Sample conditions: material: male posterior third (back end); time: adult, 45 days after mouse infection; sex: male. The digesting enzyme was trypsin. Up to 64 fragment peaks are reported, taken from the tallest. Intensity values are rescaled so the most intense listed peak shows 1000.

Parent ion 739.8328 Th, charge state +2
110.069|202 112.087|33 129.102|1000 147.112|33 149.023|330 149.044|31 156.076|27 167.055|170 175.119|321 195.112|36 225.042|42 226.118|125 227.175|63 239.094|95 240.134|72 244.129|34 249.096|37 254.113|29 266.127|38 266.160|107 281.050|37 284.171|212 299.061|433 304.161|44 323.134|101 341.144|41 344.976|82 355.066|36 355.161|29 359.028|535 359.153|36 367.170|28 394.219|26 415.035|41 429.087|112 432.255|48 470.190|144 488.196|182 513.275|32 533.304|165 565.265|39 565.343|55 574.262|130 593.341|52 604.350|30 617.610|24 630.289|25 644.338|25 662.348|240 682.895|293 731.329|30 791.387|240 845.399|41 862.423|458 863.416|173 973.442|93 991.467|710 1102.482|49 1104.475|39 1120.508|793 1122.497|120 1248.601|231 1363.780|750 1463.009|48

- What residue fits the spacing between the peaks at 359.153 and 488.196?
  With a residue mass of 129.043, glutamate (E) matches the gap of 129.043.

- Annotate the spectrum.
  175.12 is y1; 304.16 is y2; 432.26 is y3; 533.30 is y4; 662.35 is y5; 791.39 is y6; 862.42 is y7; 991.47 is y8; 1120.51 is y9; 1248.60 is y10; 359.15 is b3; 488.20 is b4; 644.34 is y5-H2O; 845.40 is y7-NH3; 341.14 is b3-H2O; 470.19 is b4-H2O; 112.09 is R-NH3 immonium

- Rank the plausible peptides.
  1. DDKEEAEETKER | near certain

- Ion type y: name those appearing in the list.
  y1, y2, y3, y4, y5, y6, y7, y8, y9 and y10.

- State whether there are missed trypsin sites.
  Missed after K3 and K10; count 2.

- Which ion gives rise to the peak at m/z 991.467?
  That peak, m/z 991.467, is y8: the last 8 residues (EAEETKER), charge 1+.